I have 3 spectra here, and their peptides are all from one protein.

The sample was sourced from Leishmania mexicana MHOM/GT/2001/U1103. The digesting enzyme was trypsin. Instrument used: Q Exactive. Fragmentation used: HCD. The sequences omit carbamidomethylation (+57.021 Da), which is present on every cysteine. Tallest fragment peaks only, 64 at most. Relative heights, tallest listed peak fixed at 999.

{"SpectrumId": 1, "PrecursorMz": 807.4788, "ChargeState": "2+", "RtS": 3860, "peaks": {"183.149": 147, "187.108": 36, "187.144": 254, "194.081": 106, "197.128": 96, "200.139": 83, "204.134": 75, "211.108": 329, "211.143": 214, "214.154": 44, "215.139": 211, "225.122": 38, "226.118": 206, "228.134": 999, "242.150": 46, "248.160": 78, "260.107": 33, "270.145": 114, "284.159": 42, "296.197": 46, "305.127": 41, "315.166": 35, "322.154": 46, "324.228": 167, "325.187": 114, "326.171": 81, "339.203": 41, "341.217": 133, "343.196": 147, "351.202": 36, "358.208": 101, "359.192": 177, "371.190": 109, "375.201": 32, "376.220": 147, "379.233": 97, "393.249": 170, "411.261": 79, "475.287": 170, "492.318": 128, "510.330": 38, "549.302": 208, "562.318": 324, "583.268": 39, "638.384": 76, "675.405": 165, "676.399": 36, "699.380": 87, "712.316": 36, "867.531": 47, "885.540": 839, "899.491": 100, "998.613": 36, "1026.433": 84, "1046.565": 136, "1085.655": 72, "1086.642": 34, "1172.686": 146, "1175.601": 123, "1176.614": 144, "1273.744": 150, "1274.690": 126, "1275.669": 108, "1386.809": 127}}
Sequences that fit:
1. VQLTSSLPLLSVQTK (99%)
Assignments: 187.108 (internal-SV), 187.144 (internal-LT-CO), 197.128 (internal-LT-H2O), 200.139 (a2), 211.108 (b2-NH3), 214.154 (internal-QL-CO), 215.139 (internal-LT), 228.134 (b2), 242.150 (internal-QL), 248.160 (y2), 315.166 (internal-SVQ), 324.228 (internal-LPL), 325.187 (internal-QLT-H2O), 341.217 (b3), 343.196 (internal-QLT), 358.208 (y3-H2O), 359.192 (y3-NH3), 376.220 (y3), 411.261 (internal-SLPL), 475.287 (y4), 510.330 (internal-PLLSV), 562.318 (y5), 638.384 (internal-PLLSVQ), 675.405 (y6), 867.531 (y8-H2O), 885.540 (y8), 1085.655 (y10), 1172.686 (y11), 1273.744 (y12), 1386.809 (y13)
Probably mixed in: LPQVEFSLGPIQER (2+), giving 211.143 (b2), 339.203 (b3), 699.380 (y6), 899.491 (y8), 1046.565 (y9), 1175.601 (y10)

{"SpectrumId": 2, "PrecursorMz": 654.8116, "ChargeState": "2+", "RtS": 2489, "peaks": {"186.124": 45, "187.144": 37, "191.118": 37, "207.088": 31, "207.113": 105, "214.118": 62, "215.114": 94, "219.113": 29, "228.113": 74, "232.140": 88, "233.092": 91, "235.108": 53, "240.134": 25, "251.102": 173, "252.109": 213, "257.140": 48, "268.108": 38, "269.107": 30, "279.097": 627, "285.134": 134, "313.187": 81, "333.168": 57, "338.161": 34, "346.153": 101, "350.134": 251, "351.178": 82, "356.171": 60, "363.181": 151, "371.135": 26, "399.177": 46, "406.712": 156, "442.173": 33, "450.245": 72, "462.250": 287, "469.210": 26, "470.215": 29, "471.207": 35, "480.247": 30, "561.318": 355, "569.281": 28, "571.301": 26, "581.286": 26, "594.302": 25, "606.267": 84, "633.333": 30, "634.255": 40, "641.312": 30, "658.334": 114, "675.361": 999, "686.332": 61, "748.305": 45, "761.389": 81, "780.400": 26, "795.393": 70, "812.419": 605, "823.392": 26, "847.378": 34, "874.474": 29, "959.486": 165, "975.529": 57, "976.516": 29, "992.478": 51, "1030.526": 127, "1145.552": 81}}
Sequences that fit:
1. YDAFHNVVMGR (99%)
Assignments: 186.124 (internal-NV-CO), 191.118 (internal-AF-CO), 214.118 (internal-NV), 215.114 (y2-NH3), 219.113 (internal-AF), 232.140 (y2), 251.102 (a2), 252.109 (internal-HN), 257.140 (internal-FH-CO), 279.097 (b2), 285.134 (internal-FH), 313.187 (internal-NVV), 346.153 (y3-NH3), 350.134 (b3), 351.178 (internal-HNV), 356.171 (internal-AFH), 363.181 (y3), 399.177 (internal-FHN), 406.712 (y7++), 450.245 (internal-HNVV), 462.250 (y4), 470.215 (internal-AFHN), 480.247 (y8++), 561.318 (y5), 658.334 (y6-NH3), 675.361 (y6), 748.305 (b6), 795.393 (y7-NH3), 812.419 (y7), 847.378 (b7), 959.486 (y8), 1030.526 (y9), 1145.552 (y10)

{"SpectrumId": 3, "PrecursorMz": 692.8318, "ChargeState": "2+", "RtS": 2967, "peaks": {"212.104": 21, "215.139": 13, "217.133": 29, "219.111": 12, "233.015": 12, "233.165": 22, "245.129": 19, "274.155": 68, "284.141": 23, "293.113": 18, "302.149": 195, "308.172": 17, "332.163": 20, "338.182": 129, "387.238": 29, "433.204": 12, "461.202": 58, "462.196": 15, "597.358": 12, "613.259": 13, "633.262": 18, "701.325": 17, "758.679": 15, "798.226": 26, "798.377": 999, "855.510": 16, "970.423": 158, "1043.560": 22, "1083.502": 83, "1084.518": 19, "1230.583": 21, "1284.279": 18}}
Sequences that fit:
1. GPFIGDPAYEYR (99%)
Assignments: 217.133 (internal-PF-CO), 245.129 (internal-PF), 274.155 (a3), 284.141 (b3-H2O), 293.113 (internal-YE), 302.149 (b3), 332.163 (internal-PAY), 338.182 (y2), 461.202 (internal-PAYE), 613.259 (y4-NH3), 701.325 (y5), 798.377 (y6), 970.423 (y8), 1083.502 (y9), 1230.583 (y10)

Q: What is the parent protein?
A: Radial spoke head protein 9 homolog (LMXM_32_2500, E9B489).

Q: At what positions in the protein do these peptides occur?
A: VQLTSSLPLLSVQTK (23-37), GPFIGDPAYEYR (117-128), YDAFHNVVMGR (273-283).

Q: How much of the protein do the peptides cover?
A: Sequence coverage is 12% (38 of 319 residues).